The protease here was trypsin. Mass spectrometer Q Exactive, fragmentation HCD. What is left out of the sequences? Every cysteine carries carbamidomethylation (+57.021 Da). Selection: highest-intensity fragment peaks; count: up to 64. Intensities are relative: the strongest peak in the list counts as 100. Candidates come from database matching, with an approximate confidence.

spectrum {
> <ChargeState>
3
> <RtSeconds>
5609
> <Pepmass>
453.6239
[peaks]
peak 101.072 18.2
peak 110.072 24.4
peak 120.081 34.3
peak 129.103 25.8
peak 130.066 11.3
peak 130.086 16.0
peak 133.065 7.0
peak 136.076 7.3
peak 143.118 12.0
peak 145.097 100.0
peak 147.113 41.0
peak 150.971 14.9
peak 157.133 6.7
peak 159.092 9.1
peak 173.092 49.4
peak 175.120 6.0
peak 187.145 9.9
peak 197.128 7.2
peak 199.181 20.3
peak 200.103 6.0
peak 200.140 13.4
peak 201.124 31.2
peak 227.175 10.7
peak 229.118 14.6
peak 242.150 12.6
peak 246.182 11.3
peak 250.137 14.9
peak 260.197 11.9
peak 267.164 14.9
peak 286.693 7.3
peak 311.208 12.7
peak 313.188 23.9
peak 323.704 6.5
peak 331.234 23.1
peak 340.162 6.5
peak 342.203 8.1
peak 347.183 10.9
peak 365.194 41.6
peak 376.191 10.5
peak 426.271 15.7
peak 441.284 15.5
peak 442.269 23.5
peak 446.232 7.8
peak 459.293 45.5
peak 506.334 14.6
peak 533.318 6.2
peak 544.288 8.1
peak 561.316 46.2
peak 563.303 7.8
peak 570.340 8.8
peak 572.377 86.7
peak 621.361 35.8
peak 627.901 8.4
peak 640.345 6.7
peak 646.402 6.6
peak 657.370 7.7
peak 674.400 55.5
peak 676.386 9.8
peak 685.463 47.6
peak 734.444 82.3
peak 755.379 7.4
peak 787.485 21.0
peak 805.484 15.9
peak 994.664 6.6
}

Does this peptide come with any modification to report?
None.

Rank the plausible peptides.
NIHPVIIIQALK (0.99)

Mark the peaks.
Q immonium 101.072, H immonium 110.072, y1-H2O 129.103, y1-NH3 130.086, y1 147.113, PV internal 197.128, II-CO internal 199.181, QA internal 200.103, a2 200.140, II internal 227.175, IQ internal 242.150, y2 260.197, y5 2+ 286.693, IQA internal 313.188, y3 331.234, b3-H2O 347.183, b3 365.194, IIQA internal 426.271, y4-H2O 441.284, y4-NH3 442.269, y4 459.293, a5 533.318, b5-NH3 544.288, b5 561.316, y5 572.377, a6 646.402, b6-NH3 657.370, b6 674.400, y6 685.463, b7 787.485, y9 994.664
Probable co-eluting peptide: TALDLFVK [z=2] - b2 173.092, y2 246.182, y4 506.334, y5 621.361, y6 734.444, y7 805.484